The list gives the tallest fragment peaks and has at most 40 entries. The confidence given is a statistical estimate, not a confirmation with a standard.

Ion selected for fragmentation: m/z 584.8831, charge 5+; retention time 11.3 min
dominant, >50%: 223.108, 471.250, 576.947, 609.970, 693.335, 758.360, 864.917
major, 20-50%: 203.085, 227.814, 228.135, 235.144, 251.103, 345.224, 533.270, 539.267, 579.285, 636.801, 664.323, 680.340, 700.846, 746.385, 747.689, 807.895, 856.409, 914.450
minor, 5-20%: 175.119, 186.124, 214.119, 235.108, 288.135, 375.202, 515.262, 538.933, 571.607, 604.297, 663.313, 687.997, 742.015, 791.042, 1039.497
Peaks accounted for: y1 at 175.119; y3 at 345.224; y8++ at 471.250; y10++ at 579.285; y11++ at 636.801; y12++ at 700.846; y13++ at 758.360; y14++ at 807.895; y14+++ at 538.933; y15++ at 864.917; y15+++ at 576.947; y16++ at 914.450; y16+++ at 609.970; y17+++ at 664.323; y18++ at 1039.497; y18+++ at 693.335; y19+++ at 747.689; b2 at 228.135; b3 at 375.202; b5 at 533.270; b6 at 680.340; y15-NH3++ at 856.409; b5-H2O at 515.262; b6-NH3 at 663.313; internal VN-CO at 186.124; internal VN at 214.119; internal YS-CO at 223.108; internal FS at 235.108; internal YS at 251.103; y14+++ 13C at 539.267
Matches:
1. LNFSAFYSYVNVDKDTDSTHRDAVR [0.99]
Molecular formula: C128H190N36O43 | Monoisotopic mass: 2919.3787 Da | Mass error: +0.1 ppm | Share of listed intensity explained: 85% | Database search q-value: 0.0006 | Protein match: Major outer membrane protein (cmp, J9PEU7) | Location: 385-409 | Residues the ladder does not order: L1-N2, S4-A5, T16-D17, S18-D22, A23-V24

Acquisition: Protein digestion was performed with trypsin. Acquisition was done on Orbitrap Exploris 240.